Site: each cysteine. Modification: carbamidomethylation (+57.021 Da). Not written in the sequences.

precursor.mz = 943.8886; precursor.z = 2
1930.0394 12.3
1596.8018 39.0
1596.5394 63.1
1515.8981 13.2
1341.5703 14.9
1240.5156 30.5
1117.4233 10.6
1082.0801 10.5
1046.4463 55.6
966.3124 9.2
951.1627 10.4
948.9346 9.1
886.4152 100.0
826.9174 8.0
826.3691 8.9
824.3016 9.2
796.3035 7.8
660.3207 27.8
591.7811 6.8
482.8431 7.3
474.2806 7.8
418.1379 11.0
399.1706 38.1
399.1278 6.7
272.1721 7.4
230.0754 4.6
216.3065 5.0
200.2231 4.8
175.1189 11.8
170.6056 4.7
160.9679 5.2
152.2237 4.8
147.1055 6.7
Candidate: QCEQTGHCPEGGANWR, probability 90%
Formula: C75H111N27O27S2
Theoretical neutral mass: 1885.7584 Da
Bond coverage: 7 of 15
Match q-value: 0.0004
Taxon: Schistosoma mansoni
Residues the ladder does not order: Q1-E3, G6-H7, P9-E10, G11-W15
Assignments: 175.1189: y1, 418.1379: b3, 660.3207: y6, 824.3016: b7-NH3, 886.4152: y8, 1046.4463: y9, 1240.5156: y11, 1341.5703: y12

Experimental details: Sample origin: Schistosoma mansoni. Conditions of this sample: material: esophageal fragment; time: adult, 45 days after mouse infection. The peptides come from proteins digested with trypsin.